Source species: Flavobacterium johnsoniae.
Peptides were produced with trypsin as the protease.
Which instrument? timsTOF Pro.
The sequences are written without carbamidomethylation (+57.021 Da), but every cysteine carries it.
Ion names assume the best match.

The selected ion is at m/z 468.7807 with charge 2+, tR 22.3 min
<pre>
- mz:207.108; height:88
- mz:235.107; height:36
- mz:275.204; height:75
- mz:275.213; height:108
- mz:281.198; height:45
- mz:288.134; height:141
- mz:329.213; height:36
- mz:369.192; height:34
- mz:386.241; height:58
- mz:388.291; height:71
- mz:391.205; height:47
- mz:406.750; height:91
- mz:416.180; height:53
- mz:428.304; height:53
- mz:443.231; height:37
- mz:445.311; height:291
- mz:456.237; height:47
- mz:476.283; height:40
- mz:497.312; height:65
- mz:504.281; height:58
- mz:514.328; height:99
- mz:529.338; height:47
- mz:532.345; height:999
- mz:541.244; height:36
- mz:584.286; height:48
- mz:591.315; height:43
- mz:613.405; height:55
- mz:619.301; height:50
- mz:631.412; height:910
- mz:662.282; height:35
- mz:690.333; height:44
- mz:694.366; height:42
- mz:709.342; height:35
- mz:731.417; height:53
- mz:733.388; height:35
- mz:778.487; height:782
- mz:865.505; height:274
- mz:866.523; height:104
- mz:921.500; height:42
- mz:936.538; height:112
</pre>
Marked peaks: y2 = 275.204, y3 = 388.291, y4 = 445.311, y5 = 532.345, y6 = 631.412, y7 = 778.487, y8 = 865.505, y5-18 = 514.328, y6-18 = 613.405, b3-18 = 288.134, int(SF) = 235.107, int(SGLK) = 386.241
Peptide: ASFVSGLKK (confident, 99%)
Mods: none
Molecular formula: C43H73N11O12
Explained intensity: 71%
Bonds covered: 7 of 8
Neutral mass: 935.547 Da
Peptide ends: one end was not made by the enzyme
Stretches of unproven order: none